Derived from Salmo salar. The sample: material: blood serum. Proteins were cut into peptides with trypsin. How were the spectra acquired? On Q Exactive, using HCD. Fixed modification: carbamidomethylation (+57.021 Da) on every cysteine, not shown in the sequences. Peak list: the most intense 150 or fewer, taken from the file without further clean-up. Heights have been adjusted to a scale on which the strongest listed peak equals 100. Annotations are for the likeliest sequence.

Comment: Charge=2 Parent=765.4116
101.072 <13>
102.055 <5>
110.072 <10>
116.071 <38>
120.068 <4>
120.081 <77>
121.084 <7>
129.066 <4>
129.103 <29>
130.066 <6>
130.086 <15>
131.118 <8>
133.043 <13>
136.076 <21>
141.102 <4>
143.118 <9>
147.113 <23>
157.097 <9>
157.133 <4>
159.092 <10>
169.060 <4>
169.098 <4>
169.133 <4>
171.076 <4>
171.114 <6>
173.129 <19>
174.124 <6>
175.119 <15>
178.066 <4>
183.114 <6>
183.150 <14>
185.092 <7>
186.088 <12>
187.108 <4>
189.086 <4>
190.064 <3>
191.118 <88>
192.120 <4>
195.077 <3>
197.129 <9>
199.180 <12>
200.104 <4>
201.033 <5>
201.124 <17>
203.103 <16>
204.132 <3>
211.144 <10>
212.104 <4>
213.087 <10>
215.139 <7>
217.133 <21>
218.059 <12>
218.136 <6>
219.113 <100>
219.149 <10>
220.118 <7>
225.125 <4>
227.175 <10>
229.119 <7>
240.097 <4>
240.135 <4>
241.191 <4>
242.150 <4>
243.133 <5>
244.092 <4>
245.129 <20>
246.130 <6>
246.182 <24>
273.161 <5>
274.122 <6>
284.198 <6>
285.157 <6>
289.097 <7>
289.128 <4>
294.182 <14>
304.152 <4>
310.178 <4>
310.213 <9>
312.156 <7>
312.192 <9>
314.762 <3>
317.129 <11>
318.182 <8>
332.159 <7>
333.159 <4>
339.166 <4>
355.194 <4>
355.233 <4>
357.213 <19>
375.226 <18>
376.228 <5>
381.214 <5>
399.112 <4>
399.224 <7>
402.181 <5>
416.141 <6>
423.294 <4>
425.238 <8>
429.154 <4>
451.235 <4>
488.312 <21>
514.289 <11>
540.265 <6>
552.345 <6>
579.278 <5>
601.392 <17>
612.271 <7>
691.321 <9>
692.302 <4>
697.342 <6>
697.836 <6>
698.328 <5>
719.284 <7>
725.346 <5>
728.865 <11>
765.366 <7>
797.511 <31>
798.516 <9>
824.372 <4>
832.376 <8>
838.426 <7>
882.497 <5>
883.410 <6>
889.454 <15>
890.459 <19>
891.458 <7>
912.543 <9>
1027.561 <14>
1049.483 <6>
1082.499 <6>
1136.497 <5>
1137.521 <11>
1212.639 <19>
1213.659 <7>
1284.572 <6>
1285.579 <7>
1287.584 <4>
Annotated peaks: 101.072 imm(Q), 102.055 imm(E), 120.081 imm(F), 121.084 imm(F) iso1, 129.103 y1-H2O, 130.086 y1-NH3, 147.113 y1, 191.118 a2, 192.120 a2 iso1, 219.113 b2, 220.118 b2 iso1, 246.182 y2, 285.157 internal-VGQ, 310.213 internal-PVL, 312.156 internal-DPV, 318.182 b3, 357.213 y3-H2O, 375.226 y3, 376.228 y3 iso1, 416.141 internal-GQDD, 423.294 internal-PVLI, 425.238 internal-DPVL, 488.312 y4, 514.289 y9^2, 601.392 y5, 797.511 y7, 798.516 y7 iso1, 912.543 y8, 1027.561 y9, 1212.639 y11
Peptide matches:
  AFVGQDDPVLIEVK - confident
Molecular formula: C70H112N16O22
Calculated mass: 1528.8137 Da
Precursor error: -3.3 ppm
Backbone bonds with an ion: 10 of 13
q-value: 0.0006
Protein: EGF-like domain-containing protein (LOC106606371, A0A1S3S0Q1)
Measured neutral mass: 1528.809 Da